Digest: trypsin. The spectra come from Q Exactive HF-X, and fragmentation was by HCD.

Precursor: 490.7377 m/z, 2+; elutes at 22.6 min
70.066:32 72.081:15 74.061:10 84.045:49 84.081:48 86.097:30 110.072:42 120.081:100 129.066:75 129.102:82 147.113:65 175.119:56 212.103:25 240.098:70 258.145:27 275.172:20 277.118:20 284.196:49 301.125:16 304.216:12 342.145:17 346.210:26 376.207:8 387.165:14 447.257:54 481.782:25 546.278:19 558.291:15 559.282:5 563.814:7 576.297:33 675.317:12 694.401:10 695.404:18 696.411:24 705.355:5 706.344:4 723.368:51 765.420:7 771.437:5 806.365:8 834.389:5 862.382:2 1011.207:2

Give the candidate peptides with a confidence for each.
EQFETAQK (confidence 99%)

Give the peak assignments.
74.061 imm(T)
84.045 imm(E-H2O)
84.081 imm(K-NH3)
120.081 imm(F)
129.102 y1-H2O
147.113 y1
240.098 b2-H2O
258.145 y2-NH3
275.172 y2
277.118 internal FE
346.210 y3
387.165 b3-H2O
447.257 y4
558.291 y5-H2O
576.297 y5
705.355 y6-H2O
706.344 y6-NH3
723.368 y6

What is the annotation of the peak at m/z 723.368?
The peak at m/z 723.368 is assigned to y6, which represents the last 6 residues (FETAQK), charge 1+.

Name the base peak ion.
What appears at m/z 120.081 is imm(F), namely the immonium ion of phenylalanine.

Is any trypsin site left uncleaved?
None present.

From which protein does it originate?
Disks large homolog 5 (Dlg5, E9Q9R9), residues 1870 to 1877.